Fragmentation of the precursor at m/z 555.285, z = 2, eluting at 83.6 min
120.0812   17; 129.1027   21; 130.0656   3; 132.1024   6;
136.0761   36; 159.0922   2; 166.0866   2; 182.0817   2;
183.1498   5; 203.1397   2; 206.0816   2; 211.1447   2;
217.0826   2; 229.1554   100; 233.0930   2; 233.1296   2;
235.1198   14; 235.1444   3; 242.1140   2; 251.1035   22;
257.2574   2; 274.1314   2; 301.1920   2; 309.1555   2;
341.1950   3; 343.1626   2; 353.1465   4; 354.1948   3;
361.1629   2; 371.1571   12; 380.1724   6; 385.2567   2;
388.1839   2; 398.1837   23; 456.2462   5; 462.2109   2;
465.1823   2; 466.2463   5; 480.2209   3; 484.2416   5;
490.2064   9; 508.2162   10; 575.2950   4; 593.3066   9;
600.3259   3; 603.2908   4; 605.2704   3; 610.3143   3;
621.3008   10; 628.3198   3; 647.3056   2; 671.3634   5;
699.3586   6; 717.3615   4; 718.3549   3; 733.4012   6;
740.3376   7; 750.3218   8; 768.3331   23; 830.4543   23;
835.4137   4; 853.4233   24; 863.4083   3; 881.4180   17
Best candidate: YPHPGSELPL
Confidence: highly likely
Not ruled out: -
Mods: none
Monoisotopic mass: 1108.5553 Da
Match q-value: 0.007
Protein match: Insulin-like growth factor-binding protein 2 (IGFBP2, P18065)
Organism: Homo sapiens
Observed mass: 1108.555 Da
Matched peaks: y1 132.1024 | immonium Y 136.0761 | y2-H2O 211.1447 | SE internal 217.0826 | y2 229.1554 | a2 233.1296 | PH internal 235.1198 | PGS internal 242.1140 | PGSE internal 371.1571 | b3-H2O 380.1724 | b3 398.1837 | PGSEL internal 484.2416 | PHPGSE internal 605.2704 | a7 740.3376 | b7-H2O 750.3218 | b7 768.3331 | a8 853.4233 | b8-H2O 863.4083 | b8 881.4180

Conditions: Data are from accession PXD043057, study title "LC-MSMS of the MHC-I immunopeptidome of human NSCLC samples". The sample was taken from Homo sapiens. The sample: material: lung tumor tissue; clinical group: non-small cell lung carcinoma; extract: MHC class I immunoprecipitation (W6/32), eluted peptides. Sample preparation did not include digestion with a protease. MS instrument: orbitrap.